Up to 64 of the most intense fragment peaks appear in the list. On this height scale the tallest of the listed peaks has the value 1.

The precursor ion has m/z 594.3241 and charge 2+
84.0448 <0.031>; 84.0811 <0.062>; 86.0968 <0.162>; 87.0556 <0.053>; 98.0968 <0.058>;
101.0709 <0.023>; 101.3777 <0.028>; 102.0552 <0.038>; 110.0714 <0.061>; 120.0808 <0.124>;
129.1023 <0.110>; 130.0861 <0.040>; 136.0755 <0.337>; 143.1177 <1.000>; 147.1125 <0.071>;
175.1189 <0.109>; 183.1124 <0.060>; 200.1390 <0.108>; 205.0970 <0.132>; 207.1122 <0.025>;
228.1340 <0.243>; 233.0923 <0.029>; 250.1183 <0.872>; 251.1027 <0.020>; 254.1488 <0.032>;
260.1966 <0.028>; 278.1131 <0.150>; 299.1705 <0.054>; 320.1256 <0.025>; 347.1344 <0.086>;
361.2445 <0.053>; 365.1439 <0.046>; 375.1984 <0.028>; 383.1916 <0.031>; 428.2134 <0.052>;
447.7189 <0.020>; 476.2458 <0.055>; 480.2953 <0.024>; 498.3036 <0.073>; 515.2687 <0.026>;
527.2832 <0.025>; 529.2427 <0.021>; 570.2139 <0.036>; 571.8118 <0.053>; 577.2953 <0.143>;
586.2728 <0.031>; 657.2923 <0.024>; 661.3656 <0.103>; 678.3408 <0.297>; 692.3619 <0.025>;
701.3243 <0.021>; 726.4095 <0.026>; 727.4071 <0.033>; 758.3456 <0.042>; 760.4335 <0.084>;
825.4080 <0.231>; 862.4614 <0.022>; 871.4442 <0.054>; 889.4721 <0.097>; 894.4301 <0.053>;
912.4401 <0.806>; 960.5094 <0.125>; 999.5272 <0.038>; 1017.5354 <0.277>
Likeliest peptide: [Carbamidomethyl]-LGAEVYHTLK, fairly confident
Elemental formula: C54H86N14O16; Calculated monoisotopic mass: 1186.6346 Da; Mass error: -0.8 ppm; Explained intensity: 46%; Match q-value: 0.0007; Protein's organism: Homo sapiens; Order not fixed by the main ion series: none
Peak assignments: 84.0448: imm. E-H2O | 84.0811: imm. K-NH3 | 86.0968: imm. L/I | 102.0552: imm. E | 110.0714: imm. H | 129.1023: y1-H2O | 130.0861: y1-NH3 | 136.0755: imm. Y | 143.1177: a1 | 147.1125: y1 | 200.1390: a2 | 228.1340: b2 | 260.1966: y2 | 299.1705: b3 | 361.2445: y3 | 428.2134: b4 | 480.2953: y4-H2O | 498.3036: y4 | 527.2832: b5 | 529.2427: int EVYH | 661.3656: y5 | 760.4335: y6 | 889.4721: y7 | 960.5094: y8 | 999.5272: y9-H2O | 1017.5354: y9

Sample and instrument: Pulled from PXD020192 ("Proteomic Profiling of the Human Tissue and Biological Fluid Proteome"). Species: Homo sapiens. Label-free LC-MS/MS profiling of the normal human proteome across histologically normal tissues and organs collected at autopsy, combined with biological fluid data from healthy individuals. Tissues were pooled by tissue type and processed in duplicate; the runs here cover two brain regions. Experimental condition: material: medulla oblongata; clinical group: normal. Protease for the digest: trypsin. The instrument in this experiment was Q Exactive HF; ions were fragmented by HCD.